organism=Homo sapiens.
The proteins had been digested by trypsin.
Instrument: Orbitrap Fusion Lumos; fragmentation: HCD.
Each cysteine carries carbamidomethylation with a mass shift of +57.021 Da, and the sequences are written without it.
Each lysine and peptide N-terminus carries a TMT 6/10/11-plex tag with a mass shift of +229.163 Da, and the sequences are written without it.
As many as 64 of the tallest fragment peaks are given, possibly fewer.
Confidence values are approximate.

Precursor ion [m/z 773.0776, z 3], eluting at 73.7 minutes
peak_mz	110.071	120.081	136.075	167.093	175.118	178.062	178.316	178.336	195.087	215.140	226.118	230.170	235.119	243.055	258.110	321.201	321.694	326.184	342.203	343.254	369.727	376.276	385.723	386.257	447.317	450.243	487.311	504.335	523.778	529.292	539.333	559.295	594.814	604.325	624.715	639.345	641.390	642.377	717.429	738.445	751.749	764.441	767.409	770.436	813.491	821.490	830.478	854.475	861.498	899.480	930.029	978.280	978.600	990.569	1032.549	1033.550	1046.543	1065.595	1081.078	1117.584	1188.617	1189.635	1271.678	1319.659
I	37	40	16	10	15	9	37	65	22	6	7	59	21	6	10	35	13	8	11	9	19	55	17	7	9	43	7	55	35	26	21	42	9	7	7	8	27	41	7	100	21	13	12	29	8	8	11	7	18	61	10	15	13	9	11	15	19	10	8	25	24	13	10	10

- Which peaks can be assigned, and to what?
  y1 +K at 376.276, y2 +Q at 504.335, y3 +H at 641.390, y3++ at 321.201, y4 +P at 738.445, y4++ at 369.727, y9 at 1271.678, b3 +GNQ at 529.292, b4 +L at 642.377, b5 +Q at 770.436, b6 +E at 899.480, b7 +F at 1046.543, b8 +A at 1117.584, b9 +A at 1188.617, b10 +M at 1319.659, y2-NH3 at 487.311, precursor-CH4SO+++ at 751.749, precursor-NH3+++ at 767.409, internal-PH at 235.119, internal-QE at 258.110, imm. H at 110.071, imm. F at 120.081, intact tag at 230.170

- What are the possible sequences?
  GNQLQEFAAMLM[Oxidation]PHQK
Confidence: 85%
Runners-up: GNQLQEFAAM[Oxidation]LMPHQK (15%)

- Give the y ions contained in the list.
  y1, y2, y3, y4 and y9.

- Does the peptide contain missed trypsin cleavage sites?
  No missed cleavages.